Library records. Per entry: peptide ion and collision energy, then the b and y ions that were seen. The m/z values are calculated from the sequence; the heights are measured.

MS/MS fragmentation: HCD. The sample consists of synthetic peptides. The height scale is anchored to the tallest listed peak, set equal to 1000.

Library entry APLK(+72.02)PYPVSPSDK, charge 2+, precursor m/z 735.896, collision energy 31
147.113/148 [y1]
169.097/321 [b2]
262.140/52 [y2]
282.181/203 [b3]
349.172/5 [y3]
446.225/325 [y4]
446.724/14 [y8^2]
482.297/453 [b4]
533.257/217 [y5]
595.309/149 [y10^2]
632.325/45 [y6]
700.377/96 [y12^2]
729.378/490 [y7]
742.413/21 [b6]
892.441/62 [y8]
938.535/20 [b8]
989.494/1000 [y9]
1189.610/109 [y10]
1209.651/14 [b11]
1302.694/59 [y11]

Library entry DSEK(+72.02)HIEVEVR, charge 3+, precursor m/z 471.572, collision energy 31
175.119/1000 [y1]
203.066/286 [b2]
251.653/93 [y4^2]
274.187/755 [y2]
403.230/528 [y3]
441.246/728 [y7^2]
502.298/731 [y4]
532.225/112 [b4]
541.304/673 [y8^2]
605.825/148 [y9^2]
631.341/760 [y5]
649.341/64 [y10^2]
669.284/20 [b5]
744.425/584 [y6]
881.484/192 [y7]
1081.600/20 [y8]

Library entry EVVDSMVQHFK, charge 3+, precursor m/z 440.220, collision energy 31
147.113/540 [y1]
229.118/230 [b2]
294.181/403 [y2]
329.687/102 [y5^2]
395.207/376 [y6^2]
431.240/561 [y3]
438.723/664 [y7^2]
496.237/794 [y8^2]
545.771/293 [y9^2]
559.299/510 [y4]
658.367/1000 [y5]
789.408/194 [y6]
876.440/336 [y7]
888.413/12 [b8]
991.467/344 [y8]

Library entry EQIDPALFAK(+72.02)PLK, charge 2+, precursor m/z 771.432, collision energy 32
147.113/1000 [y1]
258.108/722 [b2]
260.197/766 [y2]
357.250/527 [y3]
371.193/194 [b3]
528.826/151 [y9^2]
557.366/104 [y4]
583.272/216 [b5]
593.311/63 [b10^2]
628.403/136 [y5]
654.309/15 [b6]
767.393/4 [b7]
775.471/262 [y6]
888.555/158 [y7]
959.592/48 [y8]
985.499/17 [b9]
1056.645/576 [y9]
1171.672/246 [y10]
1185.615/50 [b10]
1284.756/137 [y11]
1395.752/238 [b12]

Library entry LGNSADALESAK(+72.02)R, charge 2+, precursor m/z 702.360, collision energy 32
171.113/173 [b2]
175.119/253 [y1]
285.156/240 [b3]
372.188/128 [b4]
375.235/97 [y2]
388.219/14 [y6^2]
443.225/84 [b5]
446.272/122 [y3]
533.304/560 [y4]
558.252/59 [b6]
560.286/6 [y10^2]
617.307/7 [y11^2]
629.289/45 [b7]
645.818/45 [y12^2]
662.347/796 [y5]
742.373/15 [b8]
775.431/648 [y6]
846.468/621 [y7]
871.416/18 [b9]
958.448/9 [b10]
961.495/1000 [y8]
1032.532/436 [y9]
1119.564/334 [y10]
1233.607/36 [y11]
1290.628/141 [y12]

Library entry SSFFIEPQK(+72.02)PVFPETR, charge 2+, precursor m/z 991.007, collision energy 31
175.071/10 [b2]
175.119/129 [y1]
276.167/141 [y2]
322.140/304 [b3]
469.208/163 [b4]
502.262/184 [y4]
523.287/5 [y8^2]
582.292/70 [b5]
635.843/121 [y10^2]
649.330/81 [y5]
711.335/13 [b6]
748.399/77 [y6]
830.441/42 [y13^2]
845.452/423 [y7]
1045.568/71 [y8]
1270.679/1000 [y10]
1399.722/305 [y11]
1479.752/41 [b12]
1512.806/128 [y12]

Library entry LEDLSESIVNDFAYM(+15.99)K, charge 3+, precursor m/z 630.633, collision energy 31
147.113/1000 [y1]
243.134/446 [b2]
294.148/222 [y2]
358.161/285 [b3]
452.697/105 [y7^2]
457.212/433 [y3]
528.249/239 [y4]
558.277/49 [b5]
675.317/346 [y5]
774.352/136 [b7]
790.344/97 [y6]
887.436/14 [b8]
904.387/267 [y7]
1003.455/103 [y8]
1203.571/20 [y10]

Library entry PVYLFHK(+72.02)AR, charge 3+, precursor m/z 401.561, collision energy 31
175.119/974 [y1]
197.128/450 [b2]
223.640/3 [y3^2]
246.156/301 [y2]
292.169/615 [y4^2]
360.192/218 [b3]
365.703/675 [y5^2]
379.205/23 [b6^2]
422.245/695 [y6^2]
446.272/644 [y3]
473.276/87 [b4]
479.263/45 [b7^2]
503.777/951 [y7^2]
514.782/10 [b8^2]
553.311/365 [y8^2]
583.331/794 [y4]
620.344/31 [b5]
730.399/1000 [y5]
843.484/371 [y6]
1006.547/27 [y7]

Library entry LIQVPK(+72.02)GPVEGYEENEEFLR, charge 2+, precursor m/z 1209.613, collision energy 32
175.119/130 [y1]
227.175/311 [b2]
288.203/58 [y2]
355.234/1000 [b3]
435.271/32 [y3]
454.302/140 [b4]
564.314/82 [y4]
567.332/5 [b10^2]
751.471/14 [b6]
805.870/30 [y13^2]
807.400/21 [y6]
808.493/40 [b7]
834.381/30 [y14^2]
934.439/49 [y15^2]
936.442/42 [y7]
982.965/593 [y16^2]
1004.614/25 [b9]
1032.500/34 [y17^2]
1065.485/145 [y8]
1133.656/22 [b10]
1190.678/15 [b11]
1285.570/197 [y10]
1414.612/23 [y11]
1513.681/18 [y12]
1610.733/117 [y13]
1667.755/184 [y14]
1867.871/27 [y15]
1964.924/240 [y16]
1983.955/11 [b17]

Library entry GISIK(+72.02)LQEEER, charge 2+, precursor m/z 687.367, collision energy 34
171.113/171 [b2]
175.119/165 [y1]
258.145/243 [b3]
304.162/111 [y2]
371.229/95 [b4]
402.198/13 [y6^2]
433.204/110 [y3]
502.256/90 [y7^2]
558.798/28 [y8^2]
562.247/167 [y4]
571.345/24 [b5]
690.305/440 [y5]
803.389/912 [y6]
1003.505/1000 [y7]
1116.589/208 [y8]
1203.622/416 [y9]

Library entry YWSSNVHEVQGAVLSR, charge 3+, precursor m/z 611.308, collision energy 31
175.119/1000 [y1]
262.151/188 [y2]
350.150/392 [b2]
365.714/6 [y7^2]
375.235/200 [y3]
545.341/266 [y5]
602.362/458 [y6]
644.291/140 [b11^2]
654.855/142 [y12^2]
698.371/199 [y13^2]
730.421/472 [y7]
741.887/754 [y14^2]
829.489/179 [y8]
834.926/481 [y15^2]
874.384/24 [b7]
958.532/435 [y9]
1095.591/264 [y10]
1194.659/39 [y11]